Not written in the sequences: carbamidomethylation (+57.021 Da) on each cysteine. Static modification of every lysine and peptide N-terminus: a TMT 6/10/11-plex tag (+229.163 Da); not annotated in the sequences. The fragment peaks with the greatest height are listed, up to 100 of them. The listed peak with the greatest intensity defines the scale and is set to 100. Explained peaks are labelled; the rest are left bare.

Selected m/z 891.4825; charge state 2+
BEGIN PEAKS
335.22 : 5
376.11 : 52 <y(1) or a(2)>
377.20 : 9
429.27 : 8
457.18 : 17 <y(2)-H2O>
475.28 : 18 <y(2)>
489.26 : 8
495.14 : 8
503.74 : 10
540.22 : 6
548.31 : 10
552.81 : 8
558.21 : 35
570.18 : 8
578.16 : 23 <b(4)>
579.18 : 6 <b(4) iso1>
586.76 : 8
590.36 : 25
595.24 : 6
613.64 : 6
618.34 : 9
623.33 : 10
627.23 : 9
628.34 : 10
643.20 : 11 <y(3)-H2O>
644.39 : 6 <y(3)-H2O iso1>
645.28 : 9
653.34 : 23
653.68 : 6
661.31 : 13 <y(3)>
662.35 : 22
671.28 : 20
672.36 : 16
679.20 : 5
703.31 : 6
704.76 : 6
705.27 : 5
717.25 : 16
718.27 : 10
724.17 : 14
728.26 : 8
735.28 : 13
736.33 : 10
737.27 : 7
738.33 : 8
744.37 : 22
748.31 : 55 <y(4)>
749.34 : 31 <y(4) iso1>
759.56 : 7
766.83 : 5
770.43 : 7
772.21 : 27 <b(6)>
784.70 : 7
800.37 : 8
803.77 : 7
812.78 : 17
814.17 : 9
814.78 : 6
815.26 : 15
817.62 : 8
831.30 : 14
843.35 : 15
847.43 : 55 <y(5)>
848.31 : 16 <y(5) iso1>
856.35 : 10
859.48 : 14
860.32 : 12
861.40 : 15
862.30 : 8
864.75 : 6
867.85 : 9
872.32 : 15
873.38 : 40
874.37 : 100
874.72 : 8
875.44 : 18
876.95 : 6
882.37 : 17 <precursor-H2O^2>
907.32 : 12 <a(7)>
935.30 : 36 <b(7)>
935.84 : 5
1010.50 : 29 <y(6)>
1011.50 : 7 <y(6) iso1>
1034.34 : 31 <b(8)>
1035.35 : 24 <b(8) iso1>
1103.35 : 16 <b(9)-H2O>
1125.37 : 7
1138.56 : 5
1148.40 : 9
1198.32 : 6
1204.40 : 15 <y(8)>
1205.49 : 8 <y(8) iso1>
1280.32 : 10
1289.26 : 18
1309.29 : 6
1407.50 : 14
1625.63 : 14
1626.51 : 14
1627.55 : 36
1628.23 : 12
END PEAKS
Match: SSSSGHYVSWVK - 0.99
Formula: C75[13C]8H126N18[15N]2O23
Matched intensity: 35%
Bond coverage: 6 of 11
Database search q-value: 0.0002
Measured neutral mass: 1780.950 Da
Residues the ladder does not order: S1-S4, G5-H6, V11-K12

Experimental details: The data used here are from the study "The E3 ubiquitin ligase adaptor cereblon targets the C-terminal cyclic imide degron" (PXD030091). The study covers Homo sapiens and Bos taurus. Conditions of this sample: strain: MM.1S; material: cells. Digest: trypsin. The instrument in this experiment was Orbitrap Fusion Lumos; ions were fragmented by CID. The fragment scans are low resolution (about ±0.5 m/z).